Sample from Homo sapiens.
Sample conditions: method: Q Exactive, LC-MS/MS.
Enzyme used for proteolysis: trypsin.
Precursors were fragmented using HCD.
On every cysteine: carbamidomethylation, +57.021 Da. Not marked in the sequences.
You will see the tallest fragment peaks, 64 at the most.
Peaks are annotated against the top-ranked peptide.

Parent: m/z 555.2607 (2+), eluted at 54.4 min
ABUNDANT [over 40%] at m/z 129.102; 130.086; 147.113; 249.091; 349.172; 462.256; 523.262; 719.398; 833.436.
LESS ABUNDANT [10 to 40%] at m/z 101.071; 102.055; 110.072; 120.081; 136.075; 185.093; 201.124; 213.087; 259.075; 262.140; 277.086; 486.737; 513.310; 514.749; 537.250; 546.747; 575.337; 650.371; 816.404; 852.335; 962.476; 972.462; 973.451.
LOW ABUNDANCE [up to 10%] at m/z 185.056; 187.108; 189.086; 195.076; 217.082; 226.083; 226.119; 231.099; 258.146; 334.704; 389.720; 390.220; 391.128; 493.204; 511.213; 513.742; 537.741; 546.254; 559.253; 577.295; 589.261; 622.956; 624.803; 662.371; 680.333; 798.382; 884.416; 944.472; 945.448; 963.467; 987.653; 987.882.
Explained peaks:
- y1+ +K, 147.113
- y2+ +D, 262.140
- y3+ +S, 349.172
- y4+ +L, 462.256
- y5+ +I, 575.337
- y6+ +S, 662.371
- y7+ +G, 719.398
- y8+ +N, 833.436
- y9+ +E, 962.476
- b2+ +M[Oxidation]E, 277.086
- b3+ +N, 391.128
- y1-H2O+, 129.102
- y1-NH3+, 130.086
- y8-NH3+, 816.404
- y9-H2O+, 944.472
- y9-NH3+, 945.448
- b2-CH4SO+, 213.087
- b2-H2O+, 259.075
- a2+, 249.091
- parent-CH4SO++, 523.262
- parent-H2O++, 546.254
- parent-NH3++, 546.747
- SI internal, 201.124
- GSI internal, 258.146
- E immonium, 102.055
Candidate: M[Oxidation]ENGSILSDK
Assignment confidence: 0.99
Mods: oxidation on M1
Chemical formula: C44H76N12O19S
Mass error: -0.2 ppm
Intensity explained: 65%
Observed mass: 1108.507 Da